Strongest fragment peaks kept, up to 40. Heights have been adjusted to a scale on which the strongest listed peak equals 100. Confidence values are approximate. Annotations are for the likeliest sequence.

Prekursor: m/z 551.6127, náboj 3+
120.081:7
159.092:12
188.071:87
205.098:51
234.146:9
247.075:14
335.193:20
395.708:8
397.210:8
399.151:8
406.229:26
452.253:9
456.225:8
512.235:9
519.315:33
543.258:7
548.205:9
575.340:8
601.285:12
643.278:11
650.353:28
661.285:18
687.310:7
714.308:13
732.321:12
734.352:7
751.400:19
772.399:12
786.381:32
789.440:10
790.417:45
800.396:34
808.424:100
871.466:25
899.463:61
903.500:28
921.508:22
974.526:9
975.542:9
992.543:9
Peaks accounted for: {"y2 +SK": 234.15, "y3 +T": 335.19, "y4 +A": 406.23, "y5 +I": 519.32, "y6 +M": 650.35, "y7 +T": 751.40, "y8 +G": 808.42, "y9 +L": 921.51, "y10 +A": 992.54, "b2 +MD": 247.08, "b5 +AET": 548.21, "b6 +L": 661.29, "b7 +A": 732.32, "y3-H2O++": 159.09, "y8-H2O": 790.42, "y8-H2O++": 395.71, "y9-H2O": 903.50, "y9-H2O++": 452.25, "y10-H2O": 974.53, "b6-H2O": 643.28, "b7-H2O": 714.31}
Interpretation: MDAETLALGTMIATSK
Certainty: high
Other candidates: n/a
Elemental formula: C69H121N17O25S2
Calculated monoisotopic mass: 1651.8161 Da
Precursor mass error: +0.1 ppm
Matched intensity: 53%
Bond coverage: 11 of 15
Order not fixed by the main ion series: M1-D2, A3-T5, S15-K16

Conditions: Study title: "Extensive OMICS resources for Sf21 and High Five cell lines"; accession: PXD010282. Species in the dataset: Spodoptera frugiperda and Trichoplusia ni. The sample: strain: High Five; material: cells; extract: tryptic peptides, high pH reversed-phase prefractionated; method: MaxQuant Andromeda peak list, HCD FTMS. Peptides were produced with trypsin as the protease. The software merged each recognised isotope cluster into one peak at charge 1.